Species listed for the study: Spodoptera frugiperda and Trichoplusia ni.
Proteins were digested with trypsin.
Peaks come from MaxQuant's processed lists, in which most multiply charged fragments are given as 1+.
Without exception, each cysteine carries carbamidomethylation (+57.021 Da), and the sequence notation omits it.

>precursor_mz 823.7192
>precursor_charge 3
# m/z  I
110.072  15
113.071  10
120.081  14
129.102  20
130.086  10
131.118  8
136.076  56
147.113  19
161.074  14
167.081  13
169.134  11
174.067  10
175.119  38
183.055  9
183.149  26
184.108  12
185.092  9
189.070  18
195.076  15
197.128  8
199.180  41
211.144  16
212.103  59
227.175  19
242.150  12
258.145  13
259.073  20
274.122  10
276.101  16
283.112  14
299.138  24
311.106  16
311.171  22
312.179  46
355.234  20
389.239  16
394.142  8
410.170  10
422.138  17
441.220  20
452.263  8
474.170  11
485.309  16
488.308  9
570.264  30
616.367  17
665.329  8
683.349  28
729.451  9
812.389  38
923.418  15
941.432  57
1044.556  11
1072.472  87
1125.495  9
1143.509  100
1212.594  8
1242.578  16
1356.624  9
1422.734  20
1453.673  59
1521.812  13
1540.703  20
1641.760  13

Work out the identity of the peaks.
{"175.119": "y1 +R", "312.179": "y2 +H", "441.220": "y3 +E", "570.264": "y4 +E", "683.349": "y5 +L", "812.389": "y6 +E", "941.432": "y7 +E", "1072.472": "y8 +M", "1143.509": "y9 +A", "1242.578": "y10 +V", "1356.624": "y11 +N", "1453.673": "y12 +P", "1540.703": "y13 +S", "1641.760": "y14 +T", "227.175": "b2 +IL", "355.234": "b3 +Q", "665.329": "b5 +M(ox)Y", "923.418": "y7-H2O", "1125.495": "y9-H2O", "199.180": "a2", "167.081": "int. SP-H2O", "184.108": "int. PN-CO", "185.092": "int. SP", "212.103": "int. PN", "242.150": "int. LQ", "276.101": "int. QM(ox)", "283.112": "int. M(ox)Y-CO", "311.106": "int. M(ox)Y", "311.171": "int. PNV", "474.170": "int. M(ox)YY", "110.072": "imm. H", "136.076": "imm. Y"}

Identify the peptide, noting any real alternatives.
ILQM(ox)YYTSPNVAMEELEEHR - 0.99